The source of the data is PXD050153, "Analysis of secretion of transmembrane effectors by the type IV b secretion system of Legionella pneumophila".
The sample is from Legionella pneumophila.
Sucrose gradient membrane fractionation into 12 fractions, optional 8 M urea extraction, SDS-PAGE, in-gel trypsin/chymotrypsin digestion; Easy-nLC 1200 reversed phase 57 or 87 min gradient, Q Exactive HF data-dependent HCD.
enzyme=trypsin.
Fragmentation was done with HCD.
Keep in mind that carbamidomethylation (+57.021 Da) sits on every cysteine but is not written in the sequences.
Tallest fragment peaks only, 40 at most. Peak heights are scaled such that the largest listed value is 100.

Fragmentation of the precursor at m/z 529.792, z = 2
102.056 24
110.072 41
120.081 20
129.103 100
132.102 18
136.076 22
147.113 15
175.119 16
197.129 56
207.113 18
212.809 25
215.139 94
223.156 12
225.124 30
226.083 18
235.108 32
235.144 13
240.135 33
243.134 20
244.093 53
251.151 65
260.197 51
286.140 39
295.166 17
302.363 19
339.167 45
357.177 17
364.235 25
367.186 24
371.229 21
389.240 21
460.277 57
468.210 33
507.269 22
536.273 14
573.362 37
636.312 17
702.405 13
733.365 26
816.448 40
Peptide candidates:
1. ELNELAEKL, probability 99%
Modified residues: none; Formula: C46H79N11O17; Matched intensity: 47%; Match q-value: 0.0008; Neutral mass: 1057.569 Da; Peptide ends: one end was not made by the enzyme
Fragment annotation: 132.102 y1, 260.197 y2, 389.240 y3, 460.277 y4, 573.362 y5, 702.405 y6, 816.448 y7, 243.134 b2, 357.177 b3, 371.229 y3-H2O, 225.124 b2-H2O, 339.167 b3-H2O, 468.210 b4-H2O, 102.056 a1, 215.139 a2, 226.083 NE-H2O internal, 244.093 NE internal